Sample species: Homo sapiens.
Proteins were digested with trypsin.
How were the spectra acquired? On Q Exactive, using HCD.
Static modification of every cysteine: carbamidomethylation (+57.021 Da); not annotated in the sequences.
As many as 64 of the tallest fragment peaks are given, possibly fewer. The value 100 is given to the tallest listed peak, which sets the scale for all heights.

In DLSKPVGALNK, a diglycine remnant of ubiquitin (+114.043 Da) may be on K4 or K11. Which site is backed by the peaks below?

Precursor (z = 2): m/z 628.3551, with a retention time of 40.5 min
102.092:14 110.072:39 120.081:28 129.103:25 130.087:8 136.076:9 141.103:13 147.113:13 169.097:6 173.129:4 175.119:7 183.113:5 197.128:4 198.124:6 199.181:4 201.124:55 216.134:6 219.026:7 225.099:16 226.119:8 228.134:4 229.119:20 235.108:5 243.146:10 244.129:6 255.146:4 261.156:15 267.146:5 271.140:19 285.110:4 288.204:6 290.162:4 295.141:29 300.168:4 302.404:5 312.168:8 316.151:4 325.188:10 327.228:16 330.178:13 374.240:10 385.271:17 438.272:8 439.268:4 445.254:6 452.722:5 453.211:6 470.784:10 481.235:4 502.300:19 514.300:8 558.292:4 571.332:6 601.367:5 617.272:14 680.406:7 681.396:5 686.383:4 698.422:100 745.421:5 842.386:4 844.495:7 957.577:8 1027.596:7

Result: site K4, DLSK[+114.0429]PVGALNK. y1 at 147.113, y5 at 502.300 and y7 at 698.422 can be explained by K4 but not by K11.

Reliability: 0.99
Annotation: y1-H2O 129.103, y1-NH3 130.087, y1 147.113, a2 201.124, internal VGA 228.134, b2 229.119, y2-H2O 243.146, y2-NH3 244.129, y2 261.156, b3 316.151, internal PVGA 325.188, y3 374.240, internal PVGAL 438.272, internal K[+114.0429]PV 439.268, y8^2 470.784, y5 502.300, y9^2 514.300, b4 558.292, y6 601.367, y7-NH3 681.396, y7 698.422, y9 1027.596